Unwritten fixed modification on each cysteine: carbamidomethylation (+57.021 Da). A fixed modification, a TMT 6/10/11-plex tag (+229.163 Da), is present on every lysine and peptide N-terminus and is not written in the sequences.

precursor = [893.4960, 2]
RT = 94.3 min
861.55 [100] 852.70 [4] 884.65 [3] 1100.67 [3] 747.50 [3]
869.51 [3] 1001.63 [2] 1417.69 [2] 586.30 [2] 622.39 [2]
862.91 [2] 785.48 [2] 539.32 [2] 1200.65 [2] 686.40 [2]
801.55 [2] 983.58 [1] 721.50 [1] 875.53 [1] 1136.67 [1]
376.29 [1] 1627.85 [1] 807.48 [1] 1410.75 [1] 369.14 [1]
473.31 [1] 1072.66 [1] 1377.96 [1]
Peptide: DQLSQSIVM(ox)YK, probable
Modifications: oxidation on M9
Chemical formula: C73[13C]8H134N16[15N]2O24S
Theoretical neutral mass: 1784.9748 Da
Precursor error: +1.5 ppm
Share of listed intensity explained: 15%
Cleavages seen: 7 of 10
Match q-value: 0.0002
Organism: Homo sapiens
Observed mass: 1784.977 Da
Peak annotations:
861.55 [100] [n/a] 852.70 [4] [n/a] 884.65 [3] [prec-H2O^2] 1100.67 [3] [b8] 747.50 [3] [n/a]
869.51 [3] [n/a] 1001.63 [2] [b7] 1417.69 [2] [n/a] 586.30 [2] [b3] 622.39 [2] [n/a]
862.91 [2] [n/a] 785.48 [2] [y4] 539.32 [2] [y2] 1200.65 [2] [n/a] 686.40 [2] [y3]
801.55 [2] [b5] 983.58 [1] [b7-H2O] 721.50 [1] [n/a] 875.53 [1] [n/a] 1136.67 [1] [n/a]
376.29 [1] [y1] 1627.85 [1] [n/a] 807.48 [1] [n/a] 1410.75 [1] [b10] 369.14 [1] [n/a]
473.31 [1] [b2] 1072.66 [1] [n/a] 1377.96 [1] [n/a]

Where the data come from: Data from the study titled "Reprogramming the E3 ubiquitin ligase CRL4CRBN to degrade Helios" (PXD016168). This sample is of Homo sapiens origin. Experimental condition: run type: fraction series; strain: Jurkat; material: cells; health: T-cell acute lymphoblastic leukemia cell line; time: 4 hours; tmt channels: vehicle (DMSO) x3, ALV1 1 µM, ALV2 1 µM; fraction: 9. The protein sample was treated with trypsin for digestion. Run on Orbitrap Fusion Lumos, fragmented with CID. Fragment m/z values are accurate only to about 0.5.